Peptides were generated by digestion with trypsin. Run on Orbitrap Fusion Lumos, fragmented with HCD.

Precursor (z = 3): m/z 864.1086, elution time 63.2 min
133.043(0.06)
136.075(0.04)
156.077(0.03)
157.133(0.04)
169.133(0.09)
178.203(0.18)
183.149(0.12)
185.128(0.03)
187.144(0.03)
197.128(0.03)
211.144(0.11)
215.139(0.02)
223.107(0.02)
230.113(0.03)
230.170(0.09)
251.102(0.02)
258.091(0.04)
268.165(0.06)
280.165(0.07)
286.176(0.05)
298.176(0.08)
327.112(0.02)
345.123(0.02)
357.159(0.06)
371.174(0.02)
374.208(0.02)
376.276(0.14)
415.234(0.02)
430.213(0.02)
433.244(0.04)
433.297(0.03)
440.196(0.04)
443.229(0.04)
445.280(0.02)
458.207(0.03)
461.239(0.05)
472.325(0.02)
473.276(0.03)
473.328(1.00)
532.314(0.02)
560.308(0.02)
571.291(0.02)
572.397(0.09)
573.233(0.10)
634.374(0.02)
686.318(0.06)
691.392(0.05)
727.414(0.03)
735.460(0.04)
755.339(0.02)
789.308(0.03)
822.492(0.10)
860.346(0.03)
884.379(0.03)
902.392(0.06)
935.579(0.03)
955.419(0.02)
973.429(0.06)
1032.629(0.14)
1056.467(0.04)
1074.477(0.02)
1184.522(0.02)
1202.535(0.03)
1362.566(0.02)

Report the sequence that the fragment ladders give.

The precursor sits at m/z 864.1086 with charge 3+, so the neutral mass is 2589.304 Da.

y ions, from the C-terminus, starting at water plus a proton (19.018):
y1 376.276: +357.258 = K(+229.16)
y2 473.328: +97.052 = P
y3 572.397: +99.069 = V
y4 735.460: +163.063 = Y
y5 822.492: +87.032 = S
y6 935.579: +113.087 = L/I
y7 1032.629: +97.050 = P
Gap between the last y ion and the whole peptide (MH+): 1557.68 = a gap, left open

b series | from N-terminus | start H+ (1.007):
b2 211.144: +210.137 = a gap (could be L/I + P, in either order)
b3 371.174: +160.030 = C(+57.02)
b4 458.207: +87.033 = S
b5 571.291: +113.084 = L/I
b6 686.318: +115.027 = D
b8 902.392: +216.074 = a gap (could be D + T, or E + S, in either order)
b9 973.429: +71.037 = A
b10 1074.477: +101.048 = T
b11 1202.535: +128.058 = Q
b12 1362.566: +160.031 = C(+57.02)

Joining the ladders at b 1362.566 and y 1032.629: 196.12 = a gap (could be P + V, in either order)

Sequence with mass gaps: [210.137 Da]C(cam)SLD[216.074 Da]ATQC(cam)[196.12 Da]PLSYVPK(tmt). Any L could be I.

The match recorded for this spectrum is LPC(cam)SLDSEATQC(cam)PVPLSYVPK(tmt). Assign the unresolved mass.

210.137: LP, 210.137 by calculation
216.074: SE, 216.075 by calculation
196.12: PV, 196.121 by calculation
Calculated mass 2589.302 Da; observed 2589.304 Da.

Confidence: confident, 99%
Fragment annotation: {"C(cam) immonium": 133.043, "Y immonium": 136.075, "int PV-CO": 169.133, "a2": 183.149, "int PV": 197.128, "b2": 211.144, "int SY-CO": 223.107, "int TQ": 230.113, "tag ion": 230.170, "int SY": 251.102, "int PC(cam)": 258.091, "int PLS-H2O": 280.165, "int PLS": 298.176, "int PC(cam)S-H2O": 327.112, "int PC(cam)S": 345.123, "int C(cam)PV": 357.159, "b3": 371.174, "y1": 376.276, "a4": 430.213, "b4-H2O": 440.196, "b4": 458.207, "int PLSY": 461.239, "y2": 473.328, "int PLSYV": 560.308, "b5": 571.291, "y3": 572.397, "int PC(cam)SLD": 573.233, "b6": 686.318, "y4": 735.460, "b7-H2O": 755.339, "y5": 822.492, "b8-H2O": 884.379, "b8": 902.392, "y6": 935.579, "b9-H2O": 955.419, "b9": 973.429, "y7": 1032.629, "b10-H2O": 1056.467, "b10": 1074.477, "b11-H2O": 1184.522, "b11": 1202.535, "b12": 1362.566}